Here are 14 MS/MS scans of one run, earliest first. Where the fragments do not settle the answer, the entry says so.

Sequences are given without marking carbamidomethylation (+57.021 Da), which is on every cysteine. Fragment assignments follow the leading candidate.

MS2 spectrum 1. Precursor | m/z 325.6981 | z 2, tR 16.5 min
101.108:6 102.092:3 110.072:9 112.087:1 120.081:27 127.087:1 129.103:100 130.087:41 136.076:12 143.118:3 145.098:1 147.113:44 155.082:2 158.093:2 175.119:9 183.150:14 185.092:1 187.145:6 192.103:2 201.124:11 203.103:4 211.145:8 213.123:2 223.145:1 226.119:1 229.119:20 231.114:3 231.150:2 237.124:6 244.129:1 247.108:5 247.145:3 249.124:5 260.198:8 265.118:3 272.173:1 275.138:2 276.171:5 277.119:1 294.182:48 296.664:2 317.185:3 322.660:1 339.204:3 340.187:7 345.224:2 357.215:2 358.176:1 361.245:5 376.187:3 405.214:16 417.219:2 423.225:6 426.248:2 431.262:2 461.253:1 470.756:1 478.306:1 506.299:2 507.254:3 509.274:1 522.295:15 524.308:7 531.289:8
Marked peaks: no assignments
Candidate: no peptide assigned

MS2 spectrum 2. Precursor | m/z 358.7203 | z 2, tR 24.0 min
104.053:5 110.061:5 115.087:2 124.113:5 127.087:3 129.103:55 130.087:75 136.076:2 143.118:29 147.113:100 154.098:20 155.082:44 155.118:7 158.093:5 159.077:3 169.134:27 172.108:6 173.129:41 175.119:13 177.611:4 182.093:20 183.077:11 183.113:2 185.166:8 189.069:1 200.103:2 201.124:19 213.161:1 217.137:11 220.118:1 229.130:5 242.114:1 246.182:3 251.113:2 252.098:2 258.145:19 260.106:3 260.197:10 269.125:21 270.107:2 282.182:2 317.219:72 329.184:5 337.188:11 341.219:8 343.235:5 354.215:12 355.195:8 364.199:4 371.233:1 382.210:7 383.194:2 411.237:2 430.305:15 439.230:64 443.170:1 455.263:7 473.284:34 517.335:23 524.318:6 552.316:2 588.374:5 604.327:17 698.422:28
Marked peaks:
147.11  y1
260.20  y2
317.22  y3
430.31  y4
517.34  y5
588.37  y6
200.10  b2
129.10  y1-H2O
130.09  y1-NH3
182.09  b2-H2O
183.08  b2-NH3
269.13  b3-H2O
270.11  b3-NH3
382.21  b4-H2O
383.19  b4-NH3
439.23  b5-H2O
552.32  b6-H2O
172.11  a2
159.08  int(AS)
173.13  int(SI-CO)
183.11  int(SI-H2O)
201.12  int(SI)
258.15  int(SIG)
329.18  int(ASIG)
Candidate: QASIGIK
P(correct): 0.95
Elemental formula: C31H57N9O10 | Calculated monoisotopic mass: 715.4228 Da | Backbone bonds with an ion: 6 of 6 | Source protein: Protein-glutamate methylesterase/protein-glutamine glutaminase (cheB, A0AA87NU91) | Stretches of unproven order: none

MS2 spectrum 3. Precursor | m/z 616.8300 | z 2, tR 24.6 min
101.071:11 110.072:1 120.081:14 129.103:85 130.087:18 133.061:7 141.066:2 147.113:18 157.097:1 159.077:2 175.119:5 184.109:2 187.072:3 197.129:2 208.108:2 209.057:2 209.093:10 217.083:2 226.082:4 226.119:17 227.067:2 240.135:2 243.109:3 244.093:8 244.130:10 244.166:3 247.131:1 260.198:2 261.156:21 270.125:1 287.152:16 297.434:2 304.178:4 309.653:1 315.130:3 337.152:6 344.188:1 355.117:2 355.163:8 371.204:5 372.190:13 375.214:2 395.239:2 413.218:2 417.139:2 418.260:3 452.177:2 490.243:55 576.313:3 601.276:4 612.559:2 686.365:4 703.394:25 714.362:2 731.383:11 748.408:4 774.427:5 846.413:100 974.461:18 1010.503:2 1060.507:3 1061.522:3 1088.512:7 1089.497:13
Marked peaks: no assignments
Candidate: not identified

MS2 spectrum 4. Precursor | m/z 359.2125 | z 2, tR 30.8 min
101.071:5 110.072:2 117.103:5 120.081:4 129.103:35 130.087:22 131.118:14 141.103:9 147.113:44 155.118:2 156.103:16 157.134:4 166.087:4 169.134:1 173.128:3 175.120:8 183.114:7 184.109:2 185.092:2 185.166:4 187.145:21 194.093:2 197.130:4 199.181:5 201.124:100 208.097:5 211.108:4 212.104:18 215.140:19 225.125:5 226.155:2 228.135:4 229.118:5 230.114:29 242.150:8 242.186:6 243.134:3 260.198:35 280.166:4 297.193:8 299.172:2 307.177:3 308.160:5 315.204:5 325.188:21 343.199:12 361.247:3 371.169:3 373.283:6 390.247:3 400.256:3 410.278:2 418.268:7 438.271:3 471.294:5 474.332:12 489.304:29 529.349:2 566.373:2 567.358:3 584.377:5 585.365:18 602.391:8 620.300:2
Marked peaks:
147.11  y1
260.20  y2
361.25  y3
418.27  y4
489.30  y5
602.39  y6
229.12  b2
129.10  y1-H2O
130.09  y1-NH3
242.19  y2-H2O
400.26  y4-H2O
471.29  y5-H2O
584.38  y6-H2O
585.37  y6-NH3
211.11  b2-H2O
201.12  a2
187.15  int(TL-CO)
197.13  int(TL-H2O)
212.10  int(AGT-H2O)
215.14  int(TL)
230.11  int(AGT)
242.15  int(IAG)
343.20  int(IAGT)
Candidate: DIAGTLK
P(correct): 0.98
Elemental formula: C31H56N8O11 | Calculated monoisotopic mass: 716.4069 Da | Backbone bonds with an ion: 6 of 6 | Source protein: Sulphur transport domain-containing protein (HMPREF9195_00915, A0AA87NQR3) | Stretches of unproven order: none

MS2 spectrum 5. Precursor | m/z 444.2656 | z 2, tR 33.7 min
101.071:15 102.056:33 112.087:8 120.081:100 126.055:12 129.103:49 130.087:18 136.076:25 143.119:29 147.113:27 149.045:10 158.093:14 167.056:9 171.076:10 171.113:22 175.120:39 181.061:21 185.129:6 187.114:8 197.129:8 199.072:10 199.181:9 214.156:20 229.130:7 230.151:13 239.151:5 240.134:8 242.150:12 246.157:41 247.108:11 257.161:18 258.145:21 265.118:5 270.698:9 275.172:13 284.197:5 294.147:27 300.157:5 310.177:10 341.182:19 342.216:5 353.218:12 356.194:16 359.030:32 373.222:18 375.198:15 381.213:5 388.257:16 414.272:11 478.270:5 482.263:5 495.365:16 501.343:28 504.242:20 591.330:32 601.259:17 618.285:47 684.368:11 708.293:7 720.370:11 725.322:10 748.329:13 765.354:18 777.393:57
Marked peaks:
147.11  y1
275.17  y2
388.26  y3
501.34  y4
129.10  y1-H2O
130.09  y1-NH3
257.16  y2-H2O
258.15  y2-NH3
199.07  b2-H2O
482.26  b5-H2O
102.06  a1
101.07  Q immonium
Candidate: ESGILLQK
P(correct): 0.80

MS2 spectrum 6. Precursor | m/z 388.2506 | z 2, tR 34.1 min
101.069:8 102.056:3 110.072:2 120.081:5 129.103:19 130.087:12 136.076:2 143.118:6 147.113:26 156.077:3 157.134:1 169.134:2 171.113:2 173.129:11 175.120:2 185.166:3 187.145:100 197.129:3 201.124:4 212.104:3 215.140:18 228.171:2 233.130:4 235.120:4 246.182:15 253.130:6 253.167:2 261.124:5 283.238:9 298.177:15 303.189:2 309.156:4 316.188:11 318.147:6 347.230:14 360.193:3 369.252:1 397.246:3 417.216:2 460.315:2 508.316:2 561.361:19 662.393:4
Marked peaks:
147.11  y1
460.32  y4
561.36  y5
215.14  b2
316.19  b3
129.10  y1-H2O
130.09  y1-NH3
197.13  b2-H2O
298.18  b3-H2O
397.25  b4-H2O
187.15  a2
173.13  int(TV-CO)
201.12  int(TV)
Candidate: TITVTLK
P(correct): 0.40

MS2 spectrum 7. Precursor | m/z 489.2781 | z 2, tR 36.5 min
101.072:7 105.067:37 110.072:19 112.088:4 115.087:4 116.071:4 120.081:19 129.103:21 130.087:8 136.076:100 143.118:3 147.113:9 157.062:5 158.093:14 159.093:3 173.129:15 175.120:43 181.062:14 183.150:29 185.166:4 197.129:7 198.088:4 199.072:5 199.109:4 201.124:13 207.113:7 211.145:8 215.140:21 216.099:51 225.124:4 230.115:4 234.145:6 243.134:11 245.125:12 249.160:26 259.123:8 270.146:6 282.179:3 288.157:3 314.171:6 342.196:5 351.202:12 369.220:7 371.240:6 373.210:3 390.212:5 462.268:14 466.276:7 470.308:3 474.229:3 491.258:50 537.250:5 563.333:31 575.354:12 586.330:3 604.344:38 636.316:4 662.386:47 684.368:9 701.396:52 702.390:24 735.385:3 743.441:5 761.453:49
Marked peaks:
175.12  y1
390.21  y3
491.26  y4
604.34  y5
701.40  y6
351.20  y6++
158.09  y1-NH3
245.13  y2-NH3
474.23  y4-NH3
586.33  y5-H2O
684.37  y6-NH3
342.20  y6-H2O++
249.16  a2
101.07  Q immonium
112.09  R-NH3 immonium
136.08  Y immonium
Candidate: LYPLTQSR
P(correct): 0.85
Elemental formula: C44H72N12O13 | Calculated monoisotopic mass: 976.5342 Da | Backbone bonds with an ion: 5 of 7 | Source protein: Glucose-1-phosphate adenylyltransferase (HMPREF9195_01370, A0AA87TEV3) | Stretches of unproven order: L1-Y2, Q6-S7

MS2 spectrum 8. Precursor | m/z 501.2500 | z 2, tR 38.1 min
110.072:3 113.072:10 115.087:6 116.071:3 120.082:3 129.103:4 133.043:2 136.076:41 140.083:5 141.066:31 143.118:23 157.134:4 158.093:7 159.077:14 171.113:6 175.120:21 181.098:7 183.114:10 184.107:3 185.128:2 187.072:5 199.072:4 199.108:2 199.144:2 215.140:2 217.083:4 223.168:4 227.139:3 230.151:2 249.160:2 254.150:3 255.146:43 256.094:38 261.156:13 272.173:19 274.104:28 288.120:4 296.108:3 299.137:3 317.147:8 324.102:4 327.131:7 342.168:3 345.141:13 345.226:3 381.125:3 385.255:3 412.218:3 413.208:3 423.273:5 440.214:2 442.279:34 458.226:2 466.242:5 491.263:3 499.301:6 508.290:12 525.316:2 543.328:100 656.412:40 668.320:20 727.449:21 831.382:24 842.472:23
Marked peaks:
175.12  y1
345.23  y3
508.29  y4
668.32  y5
831.38  y6
171.11  b2
158.09  y1-NH3
491.26  y4-NH3
143.12  a2
381.13  int(CYG)
133.04  C(cam) immonium
136.08  Y immonium
Candidate: AVYCYGLR
P(correct): 0.85
Elemental formula: C45H68N12O12S | Calculated monoisotopic mass: 1000.4800 Da | Backbone bonds with an ion: 5 of 7 | Source protein: starch synthase (HMPREF9195_00162, A0AA87TG15) | Stretches of unproven order: A1-V2, G6-L7
Apparently also in the isolation window: GTDAITGLPR, charge 2, m/z 500.78; its peaks: b2 159.08, y2 272.17, b3 274.10, b4 345.14, y3 385.26, y4 442.28, b5 458.23, y5 543.33, y6 656.41, y7 727.45, y8 842.47

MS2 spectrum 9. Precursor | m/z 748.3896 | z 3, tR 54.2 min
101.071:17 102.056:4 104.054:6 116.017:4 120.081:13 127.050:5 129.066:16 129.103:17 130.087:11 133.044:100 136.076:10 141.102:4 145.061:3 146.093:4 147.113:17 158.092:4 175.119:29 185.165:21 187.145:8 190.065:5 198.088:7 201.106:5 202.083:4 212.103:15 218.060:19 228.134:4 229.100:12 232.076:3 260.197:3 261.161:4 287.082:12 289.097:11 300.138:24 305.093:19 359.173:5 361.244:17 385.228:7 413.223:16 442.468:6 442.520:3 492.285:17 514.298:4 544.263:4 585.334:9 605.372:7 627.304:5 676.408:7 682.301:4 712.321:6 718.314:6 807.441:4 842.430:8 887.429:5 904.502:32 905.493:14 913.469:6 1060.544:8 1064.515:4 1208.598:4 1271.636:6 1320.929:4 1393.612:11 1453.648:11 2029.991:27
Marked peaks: no assignments
Candidate: unidentified
Seems to contain ions of: GACGSCPMALMTLK, charge 2, m/z 748.84; its peaks: b2 129.07, y1 147.11, y2 260.20, b3 289.10, y3 361.24, y4 492.29, y5 605.37, y6 676.41, y7 807.44, y8 904.50

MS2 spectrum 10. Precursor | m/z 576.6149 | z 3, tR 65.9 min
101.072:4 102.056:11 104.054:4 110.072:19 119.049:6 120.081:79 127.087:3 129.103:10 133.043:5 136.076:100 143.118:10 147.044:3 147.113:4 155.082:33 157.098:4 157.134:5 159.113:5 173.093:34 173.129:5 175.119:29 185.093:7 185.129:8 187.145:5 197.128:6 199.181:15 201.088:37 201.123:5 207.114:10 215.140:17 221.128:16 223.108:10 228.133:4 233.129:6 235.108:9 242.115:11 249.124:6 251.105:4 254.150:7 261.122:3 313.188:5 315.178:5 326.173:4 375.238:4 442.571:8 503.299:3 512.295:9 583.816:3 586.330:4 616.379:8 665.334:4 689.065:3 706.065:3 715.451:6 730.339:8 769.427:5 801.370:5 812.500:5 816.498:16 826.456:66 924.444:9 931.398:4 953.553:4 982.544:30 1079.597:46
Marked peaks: no assignments
Candidate: none found

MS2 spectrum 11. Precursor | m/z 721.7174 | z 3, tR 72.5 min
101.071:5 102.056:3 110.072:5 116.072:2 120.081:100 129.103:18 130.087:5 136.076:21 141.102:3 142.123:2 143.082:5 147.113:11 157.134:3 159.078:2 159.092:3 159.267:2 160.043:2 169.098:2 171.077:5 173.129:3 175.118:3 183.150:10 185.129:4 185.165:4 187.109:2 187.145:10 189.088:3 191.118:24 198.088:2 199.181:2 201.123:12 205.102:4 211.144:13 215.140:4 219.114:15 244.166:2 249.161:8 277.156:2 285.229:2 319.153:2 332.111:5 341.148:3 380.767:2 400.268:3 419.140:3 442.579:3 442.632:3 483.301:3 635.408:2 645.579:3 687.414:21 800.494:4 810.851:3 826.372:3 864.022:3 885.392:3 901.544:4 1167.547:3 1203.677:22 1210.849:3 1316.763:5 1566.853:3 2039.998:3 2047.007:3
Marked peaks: no assignments
Candidate: not identified

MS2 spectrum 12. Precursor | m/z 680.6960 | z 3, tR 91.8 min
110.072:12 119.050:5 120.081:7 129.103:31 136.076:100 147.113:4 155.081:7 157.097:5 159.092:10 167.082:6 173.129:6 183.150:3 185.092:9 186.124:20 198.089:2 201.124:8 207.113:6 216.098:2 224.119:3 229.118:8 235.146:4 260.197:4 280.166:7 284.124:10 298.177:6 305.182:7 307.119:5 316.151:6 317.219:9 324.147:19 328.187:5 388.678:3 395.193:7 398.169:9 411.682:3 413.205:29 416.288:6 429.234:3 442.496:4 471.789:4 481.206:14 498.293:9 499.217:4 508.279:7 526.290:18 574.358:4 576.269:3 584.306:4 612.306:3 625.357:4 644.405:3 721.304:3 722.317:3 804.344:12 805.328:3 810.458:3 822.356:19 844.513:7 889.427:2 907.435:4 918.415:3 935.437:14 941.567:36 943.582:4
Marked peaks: no assignments
Candidate: unknown
Seems to contain ions of: WHPGENTLYPSIDLVGKI, charge 3, m/z 680.36; its peaks: y2 260.20, y3 317.22, b2 324.15, y4 416.29, b6 721.30, b7 822.36, y8 844.51, b8 935.44, y9 941.57

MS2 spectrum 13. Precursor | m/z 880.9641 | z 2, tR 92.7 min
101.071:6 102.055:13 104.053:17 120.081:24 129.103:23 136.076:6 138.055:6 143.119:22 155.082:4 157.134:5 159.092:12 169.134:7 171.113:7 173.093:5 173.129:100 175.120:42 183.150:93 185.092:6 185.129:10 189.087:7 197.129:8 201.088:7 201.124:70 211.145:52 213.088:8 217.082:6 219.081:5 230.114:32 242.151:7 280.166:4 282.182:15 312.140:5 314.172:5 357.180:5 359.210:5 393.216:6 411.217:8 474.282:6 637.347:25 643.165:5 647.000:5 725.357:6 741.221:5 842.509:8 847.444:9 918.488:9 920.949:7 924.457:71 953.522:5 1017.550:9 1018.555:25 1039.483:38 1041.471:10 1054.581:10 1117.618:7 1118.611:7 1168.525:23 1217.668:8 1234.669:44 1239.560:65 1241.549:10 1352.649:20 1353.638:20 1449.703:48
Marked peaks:
175.12  y1
359.21  y3
847.44  y7
918.49  y8
1017.55  y9
1217.67  y11
201.12  b2
173.13  a2
104.05  M immonium
120.08  F immonium
Candidate: SIDPMTVVAPFIMPSR
P(correct): 0.35
Apparently also in the isolation window: SLLPLAEDSAEYWLR, charge 2, m/z 881.96; its peaks: y3 474.28, y4 637.35, y7 924.46, y8 1039.48, y9 1168.53, y10 1239.56, y11 1352.65, y12 1449.70

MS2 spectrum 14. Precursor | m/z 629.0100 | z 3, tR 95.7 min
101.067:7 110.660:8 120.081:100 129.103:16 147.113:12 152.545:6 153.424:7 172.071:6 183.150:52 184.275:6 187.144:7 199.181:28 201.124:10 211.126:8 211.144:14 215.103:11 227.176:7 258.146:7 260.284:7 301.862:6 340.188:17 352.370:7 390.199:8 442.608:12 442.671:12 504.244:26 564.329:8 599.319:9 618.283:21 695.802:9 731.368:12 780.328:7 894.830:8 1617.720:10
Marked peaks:
147.11  y1
390.20  y3
504.24  y5
618.28  y6
731.37  y7
227.18  b2
129.10  y1-H2O
258.15  y2-H2O
199.18  a2
172.07  int(NG)
183.15  int(PI-CO)
211.14  int(PI)
215.10  int(VD)
340.19  int(PIE)
120.08  F immonium
Candidate: LLNPIEFVDLLNGGNEK
P(correct): 0.90
Elemental formula: C85H137N21O27 | Calculated monoisotopic mass: 1883.9993 Da | Backbone bonds with an ion: 6 of 16 | Source protein: PIN domain-containing protein (HMPREF9195_00531, A0AA87NNI6) | Stretches of unproven order: N3-L10, N15-E16

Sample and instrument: Sample details: organism: Treponema sp. T19; material: cell pellet. Enzyme used for proteolysis: trypsin. Analysis was carried out on Q Exactive.